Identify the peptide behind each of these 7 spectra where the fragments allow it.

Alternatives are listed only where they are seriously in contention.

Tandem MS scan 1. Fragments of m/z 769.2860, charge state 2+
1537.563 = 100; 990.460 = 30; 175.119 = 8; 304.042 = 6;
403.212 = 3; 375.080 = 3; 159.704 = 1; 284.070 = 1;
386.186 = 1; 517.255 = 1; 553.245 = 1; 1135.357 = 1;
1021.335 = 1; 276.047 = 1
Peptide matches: {"C[Pyro-carbamidomethyl]C[Carbamidomethyl]EDGMRENPMR": "90%"}
Monoisotopic mass: 1536.5578 Da | Precursor error: -0.2 ppm | Explained intensity: 96% | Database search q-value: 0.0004
Labelled peaks:
1537.563 = 100 precursor; 990.460 = 30 y8; 175.119 = 8 y1; 304.042 = 6 b2;
403.212 = 3 y3; 375.080 = 3 none; 159.704 = 1 none; 284.070 = 1 none;
386.186 = 1 y3-NH3; 517.255 = 1 y4; 553.245 = 1 y9 2+; 1135.357 = 1 b9;
1021.335 = 1 none; 276.047 = 1 a2

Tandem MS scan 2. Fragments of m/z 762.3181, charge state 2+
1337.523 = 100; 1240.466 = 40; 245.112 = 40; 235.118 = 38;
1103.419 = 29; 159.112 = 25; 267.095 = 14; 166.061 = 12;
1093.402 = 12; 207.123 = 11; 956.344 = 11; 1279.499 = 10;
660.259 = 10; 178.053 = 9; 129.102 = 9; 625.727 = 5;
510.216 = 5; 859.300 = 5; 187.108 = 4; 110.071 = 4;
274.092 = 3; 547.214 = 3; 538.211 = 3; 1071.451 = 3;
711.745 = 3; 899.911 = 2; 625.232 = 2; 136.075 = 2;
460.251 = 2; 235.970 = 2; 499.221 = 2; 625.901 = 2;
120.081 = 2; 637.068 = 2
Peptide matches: {"SVPHFSDEDKDPE plus a sodium ion in place of a proton (+21.982 Da), site not determined": "90%"}
Labelled peaks:
1337.523 = 100 y11; 1240.466 = 40 y10; 245.112 = 40 y2; 235.118 = 38 internal PH;
1103.419 = 29 y9; 159.112 = 25 a2; 267.095 = 14 none; 166.061 = 12 none;
1093.402 = 12 none; 207.123 = 11 internal PH-CO; 956.344 = 11 y8; 1279.499 = 10 b11;
660.259 = 10 y11-H2O 2+; 178.053 = 9 none; 129.102 = 9 none; 625.727 = 5 none;
510.216 = 5 y4; 859.300 = 5 none; 187.108 = 4 b2; 110.071 = 4 imm. H;
274.092 = 3 none; 547.214 = 3 none; 538.211 = 3 none; 1071.451 = 3 none;
711.745 = 3 none; 899.911 = 2 none; 625.232 = 2 y5; 136.075 = 2 none;
460.251 = 2 none; 235.970 = 2 none; 499.221 = 2 none; 625.901 = 2 none;
120.081 = 2 imm. F; 637.068 = 2 none

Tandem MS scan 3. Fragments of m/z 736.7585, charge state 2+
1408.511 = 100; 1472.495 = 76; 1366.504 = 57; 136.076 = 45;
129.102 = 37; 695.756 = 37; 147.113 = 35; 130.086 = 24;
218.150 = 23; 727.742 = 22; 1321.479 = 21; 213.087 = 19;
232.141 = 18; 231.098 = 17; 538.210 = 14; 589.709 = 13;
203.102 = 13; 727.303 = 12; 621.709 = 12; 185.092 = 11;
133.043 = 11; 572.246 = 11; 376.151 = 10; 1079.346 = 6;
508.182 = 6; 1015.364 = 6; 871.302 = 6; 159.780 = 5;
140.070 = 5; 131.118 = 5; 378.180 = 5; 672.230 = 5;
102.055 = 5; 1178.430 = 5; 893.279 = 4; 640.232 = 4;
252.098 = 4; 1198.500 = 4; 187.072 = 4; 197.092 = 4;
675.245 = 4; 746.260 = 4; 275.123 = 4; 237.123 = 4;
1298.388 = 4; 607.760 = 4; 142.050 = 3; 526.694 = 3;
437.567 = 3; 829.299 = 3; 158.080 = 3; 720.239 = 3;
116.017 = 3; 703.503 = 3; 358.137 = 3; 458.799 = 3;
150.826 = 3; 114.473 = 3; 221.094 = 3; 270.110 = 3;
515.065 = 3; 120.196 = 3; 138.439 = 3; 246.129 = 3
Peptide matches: {"ETYGEM[Oxidation]ADC[Carbamidomethyl]C[Carbamidomethyl]AK + a sodium ion in place of a proton (+21.982 Da) (site open)": "90%"}
Labelled peaks:
1408.511 = 100 none; 1472.495 = 76 none; 1366.504 = 57 none; 136.076 = 45 imm. Y;
129.102 = 37 y1-H2O; 695.756 = 37 none; 147.113 = 35 y1; 130.086 = 24 y1-NH3;
218.150 = 23 y2; 727.742 = 22 precursor-H2O 2+; 1321.479 = 21 none; 213.087 = 19 b2-H2O;
232.141 = 18 none; 231.098 = 17 b2; 538.210 = 14 y4; 589.709 = 13 none;
203.102 = 13 a2; 727.303 = 12 none; 621.709 = 12 y10 2+; 185.092 = 11 none;
133.043 = 11 imm. C(cam); 572.246 = 11 none; 376.151 = 10 b3-H2O; 1079.346 = 6 y9;
508.182 = 6 none; 1015.364 = 6 none; 871.302 = 6 b8-CH4SO; 159.780 = 5 none;
140.070 = 5 none; 131.118 = 5 none; 378.180 = 5 y3; 672.230 = 5 y11 2+;
102.055 = 5 a1; 1178.430 = 5 none; 893.279 = 4 y7; 640.232 = 4 none;
252.098 = 4 none; 1198.500 = 4 none; 187.072 = 4 none; 197.092 = 4 none;
675.245 = 4 none; 746.260 = 4 y6; 275.123 = 4 none; 237.123 = 4 none;
1298.388 = 4 none; 607.760 = 4 none; 142.050 = 3 none; 526.694 = 3 none;
437.567 = 3 none; 829.299 = 3 none; 158.080 = 3 none; 720.239 = 3 none;
116.017 = 3 none; 703.503 = 3 none; 358.137 = 3 none; 458.799 = 3 none;
150.826 = 3 none; 114.473 = 3 none; 221.094 = 3 none; 270.110 = 3 none;
515.065 = 3 none; 120.196 = 3 none; 138.439 = 3 none; 246.129 = 3 none

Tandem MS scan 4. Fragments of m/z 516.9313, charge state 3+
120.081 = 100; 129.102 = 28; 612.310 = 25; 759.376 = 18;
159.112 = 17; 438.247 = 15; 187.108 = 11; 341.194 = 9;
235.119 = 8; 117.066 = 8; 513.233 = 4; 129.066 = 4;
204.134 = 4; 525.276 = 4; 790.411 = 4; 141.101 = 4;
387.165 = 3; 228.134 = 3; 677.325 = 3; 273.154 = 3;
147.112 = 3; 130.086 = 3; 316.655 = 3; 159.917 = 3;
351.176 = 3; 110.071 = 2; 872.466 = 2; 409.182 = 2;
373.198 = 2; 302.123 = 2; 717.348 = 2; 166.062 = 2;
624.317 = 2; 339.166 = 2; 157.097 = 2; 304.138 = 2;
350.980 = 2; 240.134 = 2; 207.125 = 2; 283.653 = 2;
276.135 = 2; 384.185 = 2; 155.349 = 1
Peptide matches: {"[Carbamidomethyl]-SKEFQLFSSPHGK": "45%", "SK[Carbamidomethyl]EFQLFSSPHGK": "25%"}
Same sequence; the site is what is uncertain.
Labelled peaks (first sequence):
120.081 = 100 imm. F; 129.102 = 28 y1-H2O; 612.310 = 25 y6; 759.376 = 18 y7;
159.112 = 17 none; 438.247 = 15 y4; 187.108 = 11 y2-NH3; 341.194 = 9 y3;
235.119 = 8 internal PH; 117.066 = 8 a1; 513.233 = 4 none; 129.066 = 4 none;
204.134 = 4 y2; 525.276 = 4 y5; 790.411 = 4 b6; 141.101 = 4 none;
387.165 = 3 none; 228.134 = 3 none; 677.325 = 3 b5; 273.154 = 3 b2;
147.112 = 3 y1; 130.086 = 3 y1-NH3; 316.655 = 3 none; 159.917 = 3 none;
351.176 = 3 none; 110.071 = 2 imm. H; 872.466 = 2 y8; 409.182 = 2 internal SSPH;
373.198 = 2 none; 302.123 = 2 none; 717.348 = 2 none; 166.062 = 2 none;
624.317 = 2 none; 339.166 = 2 b5 2+; 157.097 = 2 none; 304.138 = 2 none;
350.980 = 2 none; 240.134 = 2 none; 207.125 = 2 internal PH-CO; 283.653 = 2 none;
276.135 = 2 internal FQ; 384.185 = 2 b3-H2O; 155.349 = 1 none

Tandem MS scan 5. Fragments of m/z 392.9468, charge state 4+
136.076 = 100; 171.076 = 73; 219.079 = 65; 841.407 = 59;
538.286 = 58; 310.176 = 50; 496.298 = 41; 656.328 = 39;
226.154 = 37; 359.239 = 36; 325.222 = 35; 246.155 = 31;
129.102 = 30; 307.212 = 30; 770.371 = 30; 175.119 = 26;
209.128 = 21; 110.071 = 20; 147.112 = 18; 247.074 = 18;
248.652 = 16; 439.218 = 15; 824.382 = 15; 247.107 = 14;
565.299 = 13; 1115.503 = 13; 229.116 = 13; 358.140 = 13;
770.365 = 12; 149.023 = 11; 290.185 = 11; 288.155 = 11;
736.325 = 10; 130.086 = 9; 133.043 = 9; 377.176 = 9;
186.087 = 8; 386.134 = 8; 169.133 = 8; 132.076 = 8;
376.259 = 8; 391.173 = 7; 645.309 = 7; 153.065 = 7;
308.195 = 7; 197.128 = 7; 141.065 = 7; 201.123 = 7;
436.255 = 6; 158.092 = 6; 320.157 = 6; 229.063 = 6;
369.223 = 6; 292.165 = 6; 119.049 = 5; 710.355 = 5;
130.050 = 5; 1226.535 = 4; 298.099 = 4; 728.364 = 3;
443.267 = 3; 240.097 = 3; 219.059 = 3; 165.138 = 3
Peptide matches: {"KPVE[Dehydrated]EYANC[Carbamidomethyl]HLAR": "70%", "KPVEE[Dehydrated]YANC[Carbamidomethyl]HLAR": "20%"}
Same sequence; the site is what is uncertain.
Labelled peaks (first sequence):
136.076 = 100 imm. Y; 171.076 = 73 none; 219.079 = 65 none; 841.407 = 59 y7;
538.286 = 58 none; 310.176 = 50 none; 496.298 = 41 y4; 656.328 = 39 y5;
226.154 = 37 b2; 359.239 = 36 y3; 325.222 = 35 b3; 246.155 = 31 y2;
129.102 = 30 none; 307.212 = 30 b3-H2O; 770.371 = 30 y6; 175.119 = 26 y1;
209.128 = 21 b2-NH3; 110.071 = 20 imm. H; 147.112 = 18 none; 247.074 = 18 none;
248.652 = 16 y4 2+; 439.218 = 15 none; 824.382 = 15 y7-NH3; 247.107 = 14 none;
565.299 = 13 b5; 1115.503 = 13 y9-H2O; 229.116 = 13 none; 358.140 = 13 none;
770.365 = 12 none; 149.023 = 11 none; 290.185 = 11 none; 288.155 = 11 none;
736.325 = 10 none; 130.086 = 9 none; 133.043 = 9 imm. C(cam); 377.176 = 9 y6-NH3 2+;
186.087 = 8 internal AN; 386.134 = 8 none; 169.133 = 8 internal PV-CO; 132.076 = 8 none;
376.259 = 8 none; 391.173 = 7 none; 645.309 = 7 none; 153.065 = 7 none;
308.195 = 7 b3-NH3; 197.128 = 7 internal PV; 141.065 = 7 none; 201.123 = 7 none;
436.255 = 6 b4; 158.092 = 6 y1-NH3; 320.157 = 6 y5-NH3 2+; 229.063 = 6 none;
369.223 = 6 none; 292.165 = 6 none; 119.049 = 5 none; 710.355 = 5 b6-H2O;
130.050 = 5 none; 1226.535 = 4 y10-H2O; 298.099 = 4 none; 728.364 = 3 b6;
443.267 = 3 none; 240.097 = 3 none; 219.059 = 3 none; 165.138 = 3 none

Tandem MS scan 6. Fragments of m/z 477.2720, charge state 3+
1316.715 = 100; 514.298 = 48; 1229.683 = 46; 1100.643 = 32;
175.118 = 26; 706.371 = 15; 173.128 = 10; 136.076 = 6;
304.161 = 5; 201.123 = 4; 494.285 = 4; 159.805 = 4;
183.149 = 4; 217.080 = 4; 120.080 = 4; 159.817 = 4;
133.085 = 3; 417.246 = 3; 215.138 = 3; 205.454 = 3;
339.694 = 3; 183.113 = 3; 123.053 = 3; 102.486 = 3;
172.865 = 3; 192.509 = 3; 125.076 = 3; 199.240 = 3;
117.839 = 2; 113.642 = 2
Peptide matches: not identified

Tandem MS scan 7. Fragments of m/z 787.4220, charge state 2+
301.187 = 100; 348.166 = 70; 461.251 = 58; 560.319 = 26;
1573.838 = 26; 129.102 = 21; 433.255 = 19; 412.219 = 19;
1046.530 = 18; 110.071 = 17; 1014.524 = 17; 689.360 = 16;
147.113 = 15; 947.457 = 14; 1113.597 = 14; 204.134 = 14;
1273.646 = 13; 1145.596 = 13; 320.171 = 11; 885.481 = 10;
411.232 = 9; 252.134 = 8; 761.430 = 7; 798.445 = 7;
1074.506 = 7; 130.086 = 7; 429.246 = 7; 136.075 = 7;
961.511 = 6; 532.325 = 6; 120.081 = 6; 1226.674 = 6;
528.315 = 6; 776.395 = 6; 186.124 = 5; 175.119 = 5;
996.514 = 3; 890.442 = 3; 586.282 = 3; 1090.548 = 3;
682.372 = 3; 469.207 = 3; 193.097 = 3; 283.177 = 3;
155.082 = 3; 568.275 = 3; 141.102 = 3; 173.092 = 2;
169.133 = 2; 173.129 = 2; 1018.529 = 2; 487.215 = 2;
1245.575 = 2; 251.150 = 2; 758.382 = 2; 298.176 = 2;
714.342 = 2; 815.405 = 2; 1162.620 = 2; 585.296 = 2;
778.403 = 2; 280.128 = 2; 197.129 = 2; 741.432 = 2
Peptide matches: {"[Formyl]-LQAAGLPHTEVPQGK": "25%", "[Formyl]-LQAAGLPHTEVQPGK": "15%"}
The order of two neighbouring residues is in doubt.
Labelled peaks (first sequence):
301.187 = 100 none; 348.166 = 70 none; 461.251 = 58 none; 560.319 = 26 none;
1573.838 = 26 precursor; 129.102 = 21 y1-H2O; 433.255 = 19 none; 412.219 = 19 b4;
1046.530 = 18 b10; 110.071 = 17 imm. H; 1014.524 = 17 none; 689.360 = 16 none;
147.113 = 15 y1; 947.457 = 14 none; 1113.597 = 14 none; 204.134 = 14 y2;
1273.646 = 13 none; 1145.596 = 13 b11; 320.171 = 11 none; 885.481 = 10 none;
411.232 = 9 y4-H2O; 252.134 = 8 b2-H2O; 761.430 = 7 none; 798.445 = 7 none;
1074.506 = 7 none; 130.086 = 7 y1-NH3; 429.246 = 7 y4; 136.075 = 7 none;
961.511 = 6 none; 532.325 = 6 none; 120.081 = 6 none; 1226.674 = 6 none;
528.315 = 6 y5; 776.395 = 6 none; 186.124 = 5 y2-H2O; 175.119 = 5 none;
996.514 = 3 none; 890.442 = 3 none; 586.282 = 3 none; 1090.548 = 3 none;
682.372 = 3 none; 469.207 = 3 none; 193.097 = 3 none; 283.177 = 3 none;
155.082 = 3 none; 568.275 = 3 none; 141.102 = 3 none; 173.092 = 2 none;
169.133 = 2 none; 173.129 = 2 none; 1018.529 = 2 a10; 487.215 = 2 none;
1245.575 = 2 none; 251.150 = 2 none; 758.382 = 2 none; 298.176 = 2 none;
714.342 = 2 none; 815.405 = 2 none; 1162.620 = 2 y11; 585.296 = 2 none;
778.403 = 2 none; 280.128 = 2 none; 197.129 = 2 none; 741.432 = 2 none

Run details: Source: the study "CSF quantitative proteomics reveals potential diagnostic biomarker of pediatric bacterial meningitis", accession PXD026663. The sample was sourced from Homo sapiens. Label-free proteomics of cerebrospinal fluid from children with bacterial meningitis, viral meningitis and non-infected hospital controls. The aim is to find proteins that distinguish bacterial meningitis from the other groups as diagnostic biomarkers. Proteins were proteolysed with trypsin. Spectra from Q Exactive. Processing: isotope clusters collapsed and converted to charge 1; other peaks left as measured.